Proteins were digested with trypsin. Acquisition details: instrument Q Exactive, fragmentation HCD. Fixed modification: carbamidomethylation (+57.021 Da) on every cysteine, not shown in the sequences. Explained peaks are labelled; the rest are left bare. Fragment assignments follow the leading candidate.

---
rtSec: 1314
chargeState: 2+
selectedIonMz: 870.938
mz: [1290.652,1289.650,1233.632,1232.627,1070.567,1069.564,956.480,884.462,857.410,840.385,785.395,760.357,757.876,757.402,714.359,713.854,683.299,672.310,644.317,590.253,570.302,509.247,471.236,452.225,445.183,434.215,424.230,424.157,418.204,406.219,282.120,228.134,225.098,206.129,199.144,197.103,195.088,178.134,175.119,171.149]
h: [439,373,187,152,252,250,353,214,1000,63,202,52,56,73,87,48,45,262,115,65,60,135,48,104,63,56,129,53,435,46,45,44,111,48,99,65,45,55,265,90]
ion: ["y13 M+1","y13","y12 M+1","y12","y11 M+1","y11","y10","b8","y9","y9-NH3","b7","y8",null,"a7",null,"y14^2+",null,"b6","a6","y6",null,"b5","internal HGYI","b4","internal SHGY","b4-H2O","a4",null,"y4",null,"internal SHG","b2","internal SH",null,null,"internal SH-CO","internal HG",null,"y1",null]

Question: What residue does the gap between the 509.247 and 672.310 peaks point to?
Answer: The distance between the peaks is 163.063, which fits the residue mass of tyrosine (Y), 163.063.

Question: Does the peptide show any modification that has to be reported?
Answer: Nope.

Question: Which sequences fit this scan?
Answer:
  LNSHGYIVPGLGDAGDR 99%

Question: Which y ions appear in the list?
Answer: y1, y4, y6, y8, y9, y10, y11, y12, y13 and y14.